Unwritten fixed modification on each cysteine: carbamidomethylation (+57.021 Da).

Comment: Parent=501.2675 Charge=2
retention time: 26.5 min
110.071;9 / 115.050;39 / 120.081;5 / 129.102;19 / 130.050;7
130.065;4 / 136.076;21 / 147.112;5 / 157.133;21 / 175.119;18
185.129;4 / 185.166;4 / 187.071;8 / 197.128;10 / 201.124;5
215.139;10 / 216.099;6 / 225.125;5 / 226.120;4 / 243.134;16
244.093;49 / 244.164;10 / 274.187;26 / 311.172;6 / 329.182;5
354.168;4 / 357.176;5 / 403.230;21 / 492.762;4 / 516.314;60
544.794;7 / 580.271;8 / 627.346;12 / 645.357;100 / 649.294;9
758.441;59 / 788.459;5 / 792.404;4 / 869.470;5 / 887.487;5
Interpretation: GGELELEVR
Assignment confidence: 0.99
PTMs: none | Precursor error: +1.5 ppm | Measured neutral mass: 1000.520 Da | Order taken from the database: none
Fragment assignments: 115.050 [b2+] | 175.119 [y1+] | 187.071 [internal GE] | 215.139 [internal EL-CO] | 216.099 [a3+] | 225.125 [internal EL-H2O] | 243.134 [internal EL] | 244.093 [b3+] | 274.187 [y2+] | 329.182 [a4+] | 357.176 [b4+] | 403.230 [y3+] | 516.314 [y4+] | 627.346 [y5-H2O+] | 645.357 [y5+] | 758.441 [y6+] | 869.470 [y7-H2O+] | 887.487 [y7+]

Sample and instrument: Sample from Scophthalmus maximus. Experimental condition: material: liver lipid droplets; time: 48 hours post-injection; treatment: PBS injection (control). Enzyme used for proteolysis: trypsin. The mass spectrometer used was Q Exactive HF, with HCD as the fragmentation method.